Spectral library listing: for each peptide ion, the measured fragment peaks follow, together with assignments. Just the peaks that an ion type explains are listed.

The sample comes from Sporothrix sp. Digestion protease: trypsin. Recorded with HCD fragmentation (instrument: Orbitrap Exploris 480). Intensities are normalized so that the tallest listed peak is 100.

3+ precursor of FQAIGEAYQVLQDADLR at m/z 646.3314
(120.081,45.75) "imm(F)"
(136.076,100.00) "imm(Y)"
(157.133,7.93) "int. AI-28"
(175.119,25.07) "y1"
(185.128,6.70) "int. AI"
(187.071,4.46) "int. GE"
(200.139,5.25) "int. QV-28"
(228.135,4.02) "int. QV"
(242.150,10.14) "int. LQ"
(258.109,10.56) "int. GEA"
(276.134,25.61) "b2"
(288.203,64.55) "y2"
(292.129,9.94) "int. YQ"
(347.171,19.49) "b3"
(363.168,4.82) "int. AYQ"
(371.192,7.41) "int. AIGE"
(403.230,5.66) "y3"
(460.257,6.87) "b4"
(474.268,20.13) "y4"
(589.296,28.69) "y5"
(629.296,6.43) "b6-17"
(699.348,8.00) "b7-18"
(700.331,18.87) "b7-17"
(717.354,73.29) "b7"
(830.437,55.66) "y7"
(880.419,7.17) "b8"
(929.505,31.93) "y8"
(1008.476,8.95) "b9"
(1040.543,5.74) "y9-17"
(1057.563,9.20) "y9"
Reliability: 0.99

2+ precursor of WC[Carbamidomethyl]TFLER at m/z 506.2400
(120.081,100.00) "imm(F)"
(158.093,8.89) "y1-17"
(159.091,37.48) "imm(W)"
(175.119,31.98) "y1"
(564.319,9.42) "y4"
(665.363,21.09) "y5"
(825.391,20.29) "y6"
Reliability: 0.98

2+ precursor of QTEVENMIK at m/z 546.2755
(129.102,91.22) "y1-18"
(130.086,72.91) "y1-17"
(147.113,100.00) "y1"
(202.117,13.89) "a2"
(212.103,27.62) "b2-18"
(213.087,36.90) "b2-17"
(230.113,23.29) "b2"
(260.197,45.55) "y2"
(341.145,15.19) "b3-18"
(342.129,25.25) "b3-17"
(343.164,18.57) "int. VEN"
(375.131,22.12) "int. ENM"
(391.241,17.83) "y3"
(505.282,40.56) "y4"
(537.269,48.74) "parent-18^2+"
(569.252,15.98) "b5-18"
(616.319,18.75) "y5-18"
(634.324,65.28) "y5"
(683.298,59.55) "b6-18"
(733.395,45.50) "y6"
(814.341,45.40) "b7-18"
(844.430,18.50) "y7-18"
(862.433,38.27) "y7"
Reliability: 0.99

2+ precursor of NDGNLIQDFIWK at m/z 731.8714
(120.081,17.50) "imm(F)"
(129.102,18.49) "y1-18"
(130.086,19.41) "y1-17"
(147.113,36.08) "y1"
(159.092,30.76) "imm(W)"
(172.072,15.97) "int. GN"
(202.082,32.96) "a2"
(213.051,16.76) "b2-17"
(228.134,8.44) "int. NL"
(230.077,98.54) "b2"
(244.093,8.37) "int. QD"
(263.104,9.17) "int. DF"
(269.088,14.18) "b3-18"
(270.071,13.96) "b3-17"
(285.156,13.40) "int. GNL"
(287.098,41.67) "b3"
(315.182,8.14) "y2-18"
(316.165,12.40) "y2-17"
(333.192,100.00) "y2"
(357.178,15.75) "int. IQD"
(373.148,11.41) "a4"
(376.187,16.02) "int. DFI"
(384.115,26.39) "b4-17"
(391.161,23.12) "int. QDF"
(400.184,8.74) "int. DGNL"
(401.141,43.26) "b4"
(446.276,25.73) "y3"
(486.233,12.47) "a5"
(497.200,19.56) "b5-17"
(504.246,29.74) "int. IQDF"
(514.226,30.74) "b5"
(593.349,30.93) "y4"
(617.330,14.75) "y10^2+"
(708.373,35.42) "y5"
(818.423,11.79) "y6-18"
(819.410,27.05) "y6-17"
(836.431,70.51) "y6"
(949.515,92.53) "y7"
(1062.601,28.71) "y8"
(1176.635,9.83) "y9"
(1233.665,20.80) "y10"
Reliability: 0.99

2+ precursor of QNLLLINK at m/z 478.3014
(129.102,100.00) "y1-18"
(130.086,42.80) "y1-17"
(147.113,63.48) "y1"
(225.100,9.74) "b2-18"
(244.131,16.85) "y2-17"
(244.166,85.60) "y4^2+"
(261.157,35.03) "y2"
(339.167,9.90) "b3-17"
(374.242,11.63) "y3"
(487.323,18.69) "y4"
(564.351,12.41) "b5-18"
(600.406,10.94) "y5"
Reliability: 0.99